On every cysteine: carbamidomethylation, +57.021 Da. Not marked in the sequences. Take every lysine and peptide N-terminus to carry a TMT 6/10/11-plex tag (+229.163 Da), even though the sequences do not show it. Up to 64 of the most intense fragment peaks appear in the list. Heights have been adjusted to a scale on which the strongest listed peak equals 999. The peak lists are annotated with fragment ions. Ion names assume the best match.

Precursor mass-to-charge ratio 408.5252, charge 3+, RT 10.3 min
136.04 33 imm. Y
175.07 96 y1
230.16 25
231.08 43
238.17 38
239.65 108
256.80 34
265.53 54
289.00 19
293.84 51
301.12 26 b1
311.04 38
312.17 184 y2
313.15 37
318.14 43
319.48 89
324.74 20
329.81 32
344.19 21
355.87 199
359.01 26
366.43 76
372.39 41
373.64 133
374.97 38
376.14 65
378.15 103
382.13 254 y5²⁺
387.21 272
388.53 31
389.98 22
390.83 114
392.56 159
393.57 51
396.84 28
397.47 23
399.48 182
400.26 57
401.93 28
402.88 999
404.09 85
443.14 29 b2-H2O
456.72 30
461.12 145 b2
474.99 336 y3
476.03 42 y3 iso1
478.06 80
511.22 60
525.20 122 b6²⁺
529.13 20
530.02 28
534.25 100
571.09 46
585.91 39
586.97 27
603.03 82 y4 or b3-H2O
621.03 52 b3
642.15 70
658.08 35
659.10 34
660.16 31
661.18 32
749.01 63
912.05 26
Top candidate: ACCQYHR [confident]
Calculated monoisotopic mass: 1222.5538 Da | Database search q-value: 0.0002 | Source protein: Tumor necrosis factor receptor superfamily member 19 (Tnfrsf19, Q9JLL3) | Position in protein: 233-239 | Protein's organism: Mus musculus | Observed mass: 1222.554 Da | Residues the ladder does not order: none

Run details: Sampled organism(s): Mus musculus. Peptides were generated by digestion with trypsin. The spectra were recorded with CID fragmentation. MS2 resolution: low (0.5 m/z tolerance).